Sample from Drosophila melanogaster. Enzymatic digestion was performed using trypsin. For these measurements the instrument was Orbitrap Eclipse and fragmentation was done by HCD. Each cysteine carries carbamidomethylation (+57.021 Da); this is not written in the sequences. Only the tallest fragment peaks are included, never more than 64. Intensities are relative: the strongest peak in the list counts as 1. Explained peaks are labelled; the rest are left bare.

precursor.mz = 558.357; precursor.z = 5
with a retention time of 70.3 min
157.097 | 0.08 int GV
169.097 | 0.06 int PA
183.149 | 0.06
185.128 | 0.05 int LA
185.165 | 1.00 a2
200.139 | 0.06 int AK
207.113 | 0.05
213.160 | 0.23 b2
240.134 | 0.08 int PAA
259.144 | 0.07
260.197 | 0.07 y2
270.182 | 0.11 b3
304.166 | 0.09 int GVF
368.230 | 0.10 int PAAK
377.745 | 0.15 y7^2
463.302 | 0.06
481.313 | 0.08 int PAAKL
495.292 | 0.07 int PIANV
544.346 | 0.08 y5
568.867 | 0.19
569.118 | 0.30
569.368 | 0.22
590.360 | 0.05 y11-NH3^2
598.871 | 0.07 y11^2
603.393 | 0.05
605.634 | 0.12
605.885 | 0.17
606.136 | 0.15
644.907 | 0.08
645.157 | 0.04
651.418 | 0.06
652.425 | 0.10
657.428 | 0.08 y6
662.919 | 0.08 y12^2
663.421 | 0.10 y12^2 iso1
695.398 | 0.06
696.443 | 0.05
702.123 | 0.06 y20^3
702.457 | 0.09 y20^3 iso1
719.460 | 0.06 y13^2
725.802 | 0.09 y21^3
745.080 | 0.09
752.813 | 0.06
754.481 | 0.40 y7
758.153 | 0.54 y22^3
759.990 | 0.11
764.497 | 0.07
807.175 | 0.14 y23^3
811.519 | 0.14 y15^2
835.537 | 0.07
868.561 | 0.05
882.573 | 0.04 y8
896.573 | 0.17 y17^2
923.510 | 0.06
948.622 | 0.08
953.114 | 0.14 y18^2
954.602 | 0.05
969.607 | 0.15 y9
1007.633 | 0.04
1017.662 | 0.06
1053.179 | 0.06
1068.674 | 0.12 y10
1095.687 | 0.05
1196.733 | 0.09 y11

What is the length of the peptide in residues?
27 residues in total.

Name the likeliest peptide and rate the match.
VIGVFPAAKLGILAIKQVSKPIANVIK
Conf.: firm

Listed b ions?
b2 and b3.